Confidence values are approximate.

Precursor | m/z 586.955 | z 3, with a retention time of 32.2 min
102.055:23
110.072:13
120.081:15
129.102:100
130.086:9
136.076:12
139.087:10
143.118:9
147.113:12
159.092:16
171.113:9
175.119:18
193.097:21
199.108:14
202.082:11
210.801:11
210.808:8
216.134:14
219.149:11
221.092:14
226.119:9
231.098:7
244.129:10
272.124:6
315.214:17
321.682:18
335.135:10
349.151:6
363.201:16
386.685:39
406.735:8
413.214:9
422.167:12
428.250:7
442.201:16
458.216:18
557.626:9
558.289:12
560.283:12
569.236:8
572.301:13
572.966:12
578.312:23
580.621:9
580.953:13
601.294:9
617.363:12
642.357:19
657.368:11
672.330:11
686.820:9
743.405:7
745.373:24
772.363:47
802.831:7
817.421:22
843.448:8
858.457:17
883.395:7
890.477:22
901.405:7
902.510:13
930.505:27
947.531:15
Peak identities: 102.055 (Imm-E) | 110.072 (Imm-H) | 120.081 (Imm-F) | 129.102 (y1-18) | 130.086 (y1-17) | 147.113 (y1) | 199.108 (b2-17) | 216.134 (b2) | 386.685 (y6^2) | 413.214 (y3) | 442.201 (y7-18^2) | 560.283 (y4) | 580.953 (precursor-18^3) | 745.373 (b7) | 772.363 (y6) | 858.457 (b8) | 883.395 (y7-18) | 901.405 (y7)
Plausible peptides:
  SKTEELGIEPDFHEK (confidence 99%)
Theoretical neutral mass: 1757.8472 Da
Backbone bonds with an ion: 7 of 14
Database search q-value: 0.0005
Taxon: Bacillus subtilis
Observed mass: 1757.843 Da

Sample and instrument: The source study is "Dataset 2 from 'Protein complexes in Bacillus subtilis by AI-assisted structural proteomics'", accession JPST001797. This sample is of Bacillus subtilis subsp. subtilis str. 168 origin. In-cell DSSO crosslinking, lysis, insoluble debris fraction, tryptic digestion, SCX enrichment/fractionation then peptide SEC; LC-MS/MS on Q Exactive HF with Ultimate 3000 UHPLC. Experimental condition: strain: 168; material: cell debris (insoluble fraction); treatment: in-cell crosslinking with DSSO; fraction: SCX 14. Cleaved with trypsin. Data were collected on Q Exactive HF.